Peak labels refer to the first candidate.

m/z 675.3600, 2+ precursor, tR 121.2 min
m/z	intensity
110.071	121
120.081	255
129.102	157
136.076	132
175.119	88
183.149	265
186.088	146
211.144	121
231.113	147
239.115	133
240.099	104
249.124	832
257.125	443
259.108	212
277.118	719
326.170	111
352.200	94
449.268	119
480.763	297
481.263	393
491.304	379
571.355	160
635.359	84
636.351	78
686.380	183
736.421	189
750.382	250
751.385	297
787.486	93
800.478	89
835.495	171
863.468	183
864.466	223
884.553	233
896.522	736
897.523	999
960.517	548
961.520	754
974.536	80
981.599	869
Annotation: 249.124 a2, 896.522 y8-CH4SO, 277.118 b2, 960.517 y8, 480.763 y8++, 120.081 imm(F), 750.382 y6, 259.108 b2-H2O, 686.380 y6-CH4SO, 863.468 y7, 571.355 y5-CH4SO, 326.170 internal PLD, 175.119 y1, 635.359 y5
Interpretation: EFIPLDVM(+15.99)LTR
Reliability: firm
Modified residues: oxidation on M8
Molecular formula: C61H100N14O18S
Matched intensity: 41%
Cleavages seen: 6 of 10
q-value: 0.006
Protein: ABC1 family protein MCP2 (MCP2, Q06567)
Residues: 218-228
Taxon: Saccharomyces cerevisiae

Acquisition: The sample comes from Saccharomyces cerevisiae. The sample: material: mitochondria. Digestion enzyme: trypsin. MS instrument: Orbitrap Exploris 480.